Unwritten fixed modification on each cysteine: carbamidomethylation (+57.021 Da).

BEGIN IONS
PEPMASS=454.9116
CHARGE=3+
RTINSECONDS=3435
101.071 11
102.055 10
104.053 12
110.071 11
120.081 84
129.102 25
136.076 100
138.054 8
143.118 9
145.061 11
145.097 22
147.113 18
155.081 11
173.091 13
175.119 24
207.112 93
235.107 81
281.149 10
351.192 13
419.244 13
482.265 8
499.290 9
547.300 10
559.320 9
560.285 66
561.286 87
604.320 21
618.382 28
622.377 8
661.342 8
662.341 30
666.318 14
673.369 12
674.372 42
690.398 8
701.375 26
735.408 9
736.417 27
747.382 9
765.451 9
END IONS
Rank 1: KLEQYPGQLMR
Assignment confidence: 99%
Calculated mass: 1361.7126 Da
Share of listed intensity explained: 28%
Measured neutral mass: 1361.713 Da
Residues the ladder does not order: K1-Q4, L9-M10
Peak labels:
  175.12 y1
  419.24 y3
  547.30 y4
  604.32 y5
  701.38 y6
  351.19 y6(2+)
  499.29 b4
  662.34 b5
  482.27 b4-NH3
  101.07 immonium Q
  102.06 immonium E
  104.05 immonium M
  136.08 immonium Y

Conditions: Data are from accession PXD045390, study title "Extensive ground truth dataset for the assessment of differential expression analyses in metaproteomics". A ground-truth metaproteomics dataset built to benchmark statistical methods for differential protein abundance. Six microbes were grown in biological quadruplicate under one or two conditions (temperature, light, medium, or closely related strains) and their peptides were mixed at defined ratios into three background matrices (mouse feces, sterile corn root, gnotobiotic mouse feces), giving 13 mixes of different complexity in quadruplicate; pure cultures were also measured. Protease for the digest: trypsin. Which instrument and fragmentation? Orbitrap Exploris 480 and HCD.